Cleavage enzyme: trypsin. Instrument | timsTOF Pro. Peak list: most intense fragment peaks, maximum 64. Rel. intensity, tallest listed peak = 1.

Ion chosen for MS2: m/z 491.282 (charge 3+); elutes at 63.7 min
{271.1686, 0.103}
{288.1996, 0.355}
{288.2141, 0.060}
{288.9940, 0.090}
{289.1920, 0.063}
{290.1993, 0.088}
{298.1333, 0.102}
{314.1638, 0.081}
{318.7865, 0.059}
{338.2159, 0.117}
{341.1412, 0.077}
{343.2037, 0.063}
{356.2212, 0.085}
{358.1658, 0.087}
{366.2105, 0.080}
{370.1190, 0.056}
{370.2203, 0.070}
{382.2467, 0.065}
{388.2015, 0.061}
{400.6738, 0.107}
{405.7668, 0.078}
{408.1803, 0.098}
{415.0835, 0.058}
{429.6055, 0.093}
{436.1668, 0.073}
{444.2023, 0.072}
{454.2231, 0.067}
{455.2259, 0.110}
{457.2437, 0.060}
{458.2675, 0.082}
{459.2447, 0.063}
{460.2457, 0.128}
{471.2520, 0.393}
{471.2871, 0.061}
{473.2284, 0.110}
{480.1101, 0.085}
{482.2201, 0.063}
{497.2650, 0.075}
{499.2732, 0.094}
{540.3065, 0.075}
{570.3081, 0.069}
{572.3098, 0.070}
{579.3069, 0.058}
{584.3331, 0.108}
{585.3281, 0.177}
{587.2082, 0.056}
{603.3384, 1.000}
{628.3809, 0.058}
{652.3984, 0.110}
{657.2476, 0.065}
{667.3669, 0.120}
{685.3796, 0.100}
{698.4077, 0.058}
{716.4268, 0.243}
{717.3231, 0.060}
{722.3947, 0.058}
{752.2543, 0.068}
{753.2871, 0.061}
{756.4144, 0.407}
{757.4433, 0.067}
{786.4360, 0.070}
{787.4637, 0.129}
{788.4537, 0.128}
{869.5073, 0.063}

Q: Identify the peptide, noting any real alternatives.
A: KNIDLTAIISDLR
Estimated probability: 99%
Close rivals: none close

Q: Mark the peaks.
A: y2-NH3 = 271.1686, y2 = 288.1996, b3-H2O = 338.2159, b3 = 356.2212, b4-NH3 = 454.2231, b4 = 471.2520, y4-NH3 = 473.2284, b5 = 584.3331, y5-H2O = 585.3281, y5 = 603.3384, b6-H2O = 667.3669, b6 = 685.3796, y6-H2O = 698.4077, y6 = 716.4268, b7 = 756.4144, y7 = 787.4637, b8 = 869.5073

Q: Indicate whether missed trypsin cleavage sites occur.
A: 1, after K1.

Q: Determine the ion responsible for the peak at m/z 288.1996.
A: The peak at m/z 288.1996 belongs to y2, i.e. the last 2 residues (LR), charge 1+.